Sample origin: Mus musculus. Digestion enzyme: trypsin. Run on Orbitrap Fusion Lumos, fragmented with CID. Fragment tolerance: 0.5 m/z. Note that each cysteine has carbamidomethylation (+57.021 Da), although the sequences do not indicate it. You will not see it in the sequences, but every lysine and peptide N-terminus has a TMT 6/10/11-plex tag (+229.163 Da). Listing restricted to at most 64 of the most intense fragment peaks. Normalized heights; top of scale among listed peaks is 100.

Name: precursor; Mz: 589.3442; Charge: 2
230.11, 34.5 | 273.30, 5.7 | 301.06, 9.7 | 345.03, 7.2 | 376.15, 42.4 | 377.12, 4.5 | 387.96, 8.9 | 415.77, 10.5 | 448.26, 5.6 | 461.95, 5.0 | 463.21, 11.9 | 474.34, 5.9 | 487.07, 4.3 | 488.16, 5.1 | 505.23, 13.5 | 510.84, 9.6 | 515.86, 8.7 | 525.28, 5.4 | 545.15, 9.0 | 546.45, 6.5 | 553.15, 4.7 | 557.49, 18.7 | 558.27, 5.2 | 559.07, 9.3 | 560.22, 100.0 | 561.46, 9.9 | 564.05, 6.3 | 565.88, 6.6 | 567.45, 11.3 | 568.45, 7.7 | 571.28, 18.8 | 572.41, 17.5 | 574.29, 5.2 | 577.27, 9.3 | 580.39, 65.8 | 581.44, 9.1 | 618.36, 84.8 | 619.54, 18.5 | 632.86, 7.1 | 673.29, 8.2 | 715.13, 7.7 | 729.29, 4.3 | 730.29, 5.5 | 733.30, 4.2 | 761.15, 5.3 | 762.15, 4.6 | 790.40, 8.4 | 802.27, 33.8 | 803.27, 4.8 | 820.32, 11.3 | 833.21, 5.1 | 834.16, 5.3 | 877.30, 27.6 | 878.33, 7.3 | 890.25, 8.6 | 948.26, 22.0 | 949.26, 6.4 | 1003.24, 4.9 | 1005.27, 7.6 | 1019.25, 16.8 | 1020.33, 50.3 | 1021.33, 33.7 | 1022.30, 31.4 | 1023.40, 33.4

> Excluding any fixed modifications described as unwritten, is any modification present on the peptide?
None.

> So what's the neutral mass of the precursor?
Take the m/z, subtract 1.00728, multiply what remains by 2, and you get 1176.674 Da.

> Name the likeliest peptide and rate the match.
ASGDLEK
Estimated probability: 0.99

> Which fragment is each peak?
376.15,y1
505.23,y2
618.36,y3
733.30,y4
790.40,y5
877.30,y6
301.06,b1
560.22,b4
673.29,b5
802.27,b6
488.16,y2-NH3
580.39,parent-H2O 2+
377.12,y1 isotope
619.54,y3 isotope
803.27,b6 isotope
878.33,y6 isotope